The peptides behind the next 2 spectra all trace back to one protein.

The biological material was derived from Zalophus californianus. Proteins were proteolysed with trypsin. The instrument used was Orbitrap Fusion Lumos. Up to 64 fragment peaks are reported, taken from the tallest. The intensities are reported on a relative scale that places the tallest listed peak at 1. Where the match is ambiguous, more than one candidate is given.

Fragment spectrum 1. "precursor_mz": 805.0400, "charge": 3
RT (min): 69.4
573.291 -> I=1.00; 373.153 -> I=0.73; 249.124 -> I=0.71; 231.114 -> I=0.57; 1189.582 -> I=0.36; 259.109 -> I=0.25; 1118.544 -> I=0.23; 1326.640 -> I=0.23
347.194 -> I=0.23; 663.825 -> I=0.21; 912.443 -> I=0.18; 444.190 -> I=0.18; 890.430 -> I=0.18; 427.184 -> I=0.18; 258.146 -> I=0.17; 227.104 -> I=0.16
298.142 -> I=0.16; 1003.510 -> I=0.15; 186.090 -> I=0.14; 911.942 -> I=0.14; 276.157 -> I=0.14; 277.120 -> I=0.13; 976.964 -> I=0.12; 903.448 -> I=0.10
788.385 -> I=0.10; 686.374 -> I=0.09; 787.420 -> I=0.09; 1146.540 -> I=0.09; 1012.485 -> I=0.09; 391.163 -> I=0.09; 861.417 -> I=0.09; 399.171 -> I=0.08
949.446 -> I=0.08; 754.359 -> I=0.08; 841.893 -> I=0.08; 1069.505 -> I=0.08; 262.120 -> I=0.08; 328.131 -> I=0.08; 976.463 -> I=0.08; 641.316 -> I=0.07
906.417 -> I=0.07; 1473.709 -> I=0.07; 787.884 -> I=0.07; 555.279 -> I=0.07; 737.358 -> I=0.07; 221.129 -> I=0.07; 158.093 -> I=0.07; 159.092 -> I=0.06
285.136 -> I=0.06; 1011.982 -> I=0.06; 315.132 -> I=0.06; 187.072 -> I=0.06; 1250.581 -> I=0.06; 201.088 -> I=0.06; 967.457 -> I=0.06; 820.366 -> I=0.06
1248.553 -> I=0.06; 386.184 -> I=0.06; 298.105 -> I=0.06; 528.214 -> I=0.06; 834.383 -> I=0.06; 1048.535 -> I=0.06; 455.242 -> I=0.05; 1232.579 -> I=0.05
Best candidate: EFNAETFTFHADLCTLPEAEK
Confidence in the match: very high
Fragment matches: {"internal NA-CO": 158.093, "internal NA": 186.090, "internal AD": 187.072, "internal AE": 201.088, "internal PE": 227.104, "a2": 249.124, "y2-H2O": 258.146, "b2-H2O": 259.109, "internal FN": 262.120, "y2": 276.157, "b2": 277.120, "internal FH": 285.136, "internal PEA": 298.142, "internal NAE": 315.132, "y3": 347.194, "b3-H2O": 373.153, "internal TFH": 386.184, "b3": 391.163, "internal PEAE": 427.184, "b4-H2O": 444.190, "y5-H2O": 555.279, "y5": 573.291, "y12 2+": 663.825, "y6": 686.374, "y13 2+": 737.358, "y7": 787.420, "y14 2+": 787.884, "y14 2+ M+1": 788.385, "y15 2+": 861.417, "y8": 890.430, "y16 2+": 911.942, "y16 2+ M+1": 912.443, "y17-H2O 2+": 967.457, "y17 2+": 976.463, "y17 2+ M+1": 976.964, "y9": 1003.510, "y18 2+": 1011.982, "y18 2+ M+1": 1012.485, "y10": 1118.544, "y11": 1189.582, "y12": 1326.640, "y13": 1473.709}

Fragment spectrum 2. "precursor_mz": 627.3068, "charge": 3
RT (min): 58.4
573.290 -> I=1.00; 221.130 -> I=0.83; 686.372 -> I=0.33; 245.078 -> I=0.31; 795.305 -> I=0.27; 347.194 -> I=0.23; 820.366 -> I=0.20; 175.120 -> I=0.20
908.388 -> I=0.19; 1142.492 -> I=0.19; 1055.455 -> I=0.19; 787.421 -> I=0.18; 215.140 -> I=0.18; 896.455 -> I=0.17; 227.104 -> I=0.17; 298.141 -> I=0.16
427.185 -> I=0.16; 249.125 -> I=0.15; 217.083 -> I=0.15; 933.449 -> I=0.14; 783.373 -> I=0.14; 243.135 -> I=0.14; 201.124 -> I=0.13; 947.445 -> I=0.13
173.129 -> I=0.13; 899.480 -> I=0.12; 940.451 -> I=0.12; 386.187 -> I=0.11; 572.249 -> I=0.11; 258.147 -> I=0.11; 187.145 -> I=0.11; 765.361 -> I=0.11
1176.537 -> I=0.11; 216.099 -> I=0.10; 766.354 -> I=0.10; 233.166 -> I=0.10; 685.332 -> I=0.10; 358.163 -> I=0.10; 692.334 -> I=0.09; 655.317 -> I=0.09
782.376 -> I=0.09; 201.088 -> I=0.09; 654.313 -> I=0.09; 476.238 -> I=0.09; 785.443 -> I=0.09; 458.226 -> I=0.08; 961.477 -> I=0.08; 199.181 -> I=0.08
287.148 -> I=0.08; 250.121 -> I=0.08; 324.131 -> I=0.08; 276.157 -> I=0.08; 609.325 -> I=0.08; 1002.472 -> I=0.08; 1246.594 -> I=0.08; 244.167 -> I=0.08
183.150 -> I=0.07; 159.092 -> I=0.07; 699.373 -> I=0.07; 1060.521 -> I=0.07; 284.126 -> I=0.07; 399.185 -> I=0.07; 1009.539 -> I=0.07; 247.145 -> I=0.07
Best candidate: TFTFHADLC[+57.0215]TLPEAEK
Confidence in the match: high
Fragment matches: {"internal TL-CO": 187.145, "internal EA": 201.088, "internal TL": 215.140, "a2": 221.130, "internal PE": 227.104, "b2": 249.125, "y2-H2O": 258.147, "y2": 276.157, "y5 2+": 287.148, "internal PEA": 298.141, "internal HAD": 324.131, "y3": 347.194, "internal PEAE": 427.185, "y4-H2O": 458.226, "y4": 476.238, "y5": 573.290, "b11 2+": 654.313, "y6": 686.372, "y12 2+": 692.334, "y7": 787.421, "b7": 820.366, "b8": 933.449, "prec 2+": 940.451, "y8": 947.445, "y11": 1246.594}

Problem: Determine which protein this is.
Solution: Albumin (ALB, A0A6J2DJK1).

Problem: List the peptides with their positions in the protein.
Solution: EFNAETFTFHADLCTLPEAEK (525-545), TFTFHADLCTLPEAEK (530-545).

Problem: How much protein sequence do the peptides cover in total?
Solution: Coverage = 21/608 residues = 3%.